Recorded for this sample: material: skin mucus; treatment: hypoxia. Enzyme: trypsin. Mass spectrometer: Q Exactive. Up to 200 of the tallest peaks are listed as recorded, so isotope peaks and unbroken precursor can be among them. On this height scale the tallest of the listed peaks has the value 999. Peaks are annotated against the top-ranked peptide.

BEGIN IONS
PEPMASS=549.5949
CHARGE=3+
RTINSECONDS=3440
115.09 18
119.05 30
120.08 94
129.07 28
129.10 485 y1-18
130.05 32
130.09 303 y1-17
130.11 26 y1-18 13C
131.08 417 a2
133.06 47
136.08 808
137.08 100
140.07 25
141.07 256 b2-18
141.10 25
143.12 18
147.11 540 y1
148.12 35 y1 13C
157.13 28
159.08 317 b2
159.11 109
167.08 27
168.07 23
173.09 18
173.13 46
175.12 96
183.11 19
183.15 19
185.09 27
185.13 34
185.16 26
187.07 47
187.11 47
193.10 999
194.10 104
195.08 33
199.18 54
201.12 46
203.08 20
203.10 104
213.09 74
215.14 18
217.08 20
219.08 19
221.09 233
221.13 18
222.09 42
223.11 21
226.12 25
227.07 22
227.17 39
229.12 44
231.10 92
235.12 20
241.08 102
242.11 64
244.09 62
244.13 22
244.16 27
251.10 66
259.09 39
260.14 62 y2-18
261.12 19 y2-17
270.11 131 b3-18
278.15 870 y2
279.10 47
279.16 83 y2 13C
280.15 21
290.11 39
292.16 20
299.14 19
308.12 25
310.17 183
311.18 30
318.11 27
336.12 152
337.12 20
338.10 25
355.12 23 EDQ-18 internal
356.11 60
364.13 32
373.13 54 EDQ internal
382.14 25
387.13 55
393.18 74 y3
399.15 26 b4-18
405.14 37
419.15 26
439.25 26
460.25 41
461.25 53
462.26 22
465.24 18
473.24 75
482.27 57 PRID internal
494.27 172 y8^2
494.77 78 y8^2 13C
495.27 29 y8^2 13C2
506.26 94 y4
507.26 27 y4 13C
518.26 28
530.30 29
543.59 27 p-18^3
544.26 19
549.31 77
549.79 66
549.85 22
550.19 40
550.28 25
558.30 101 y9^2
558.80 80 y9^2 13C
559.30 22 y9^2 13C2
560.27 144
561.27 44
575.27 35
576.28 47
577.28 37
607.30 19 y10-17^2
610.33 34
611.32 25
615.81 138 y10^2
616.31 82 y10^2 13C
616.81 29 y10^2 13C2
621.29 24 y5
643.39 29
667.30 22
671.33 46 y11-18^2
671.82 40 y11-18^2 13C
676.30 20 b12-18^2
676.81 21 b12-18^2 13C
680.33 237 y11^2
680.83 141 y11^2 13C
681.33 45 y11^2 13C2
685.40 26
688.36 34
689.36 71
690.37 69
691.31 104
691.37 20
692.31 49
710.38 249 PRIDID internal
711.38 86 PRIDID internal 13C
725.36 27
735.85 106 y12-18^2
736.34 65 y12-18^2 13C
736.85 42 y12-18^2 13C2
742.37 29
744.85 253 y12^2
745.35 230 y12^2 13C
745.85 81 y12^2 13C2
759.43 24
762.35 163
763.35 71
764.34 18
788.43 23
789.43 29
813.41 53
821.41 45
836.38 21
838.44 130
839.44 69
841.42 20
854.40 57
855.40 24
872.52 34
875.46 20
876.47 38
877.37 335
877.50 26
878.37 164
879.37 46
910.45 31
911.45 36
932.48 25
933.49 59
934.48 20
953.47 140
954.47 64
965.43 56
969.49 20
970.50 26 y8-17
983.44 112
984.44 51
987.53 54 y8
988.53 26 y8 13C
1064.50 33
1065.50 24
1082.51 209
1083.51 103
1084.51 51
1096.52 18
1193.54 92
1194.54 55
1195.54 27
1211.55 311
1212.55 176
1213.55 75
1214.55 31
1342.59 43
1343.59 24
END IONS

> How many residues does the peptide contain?
It contains 14 residues.

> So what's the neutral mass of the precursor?
1645.763 Da, calculated as (m/z − 1.00728) × 3.

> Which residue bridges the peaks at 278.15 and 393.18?
The gap is 115.03, which matches aspartate (D), residue mass 115.03.

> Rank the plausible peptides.
GTEEDQPRIDIDMK (99%)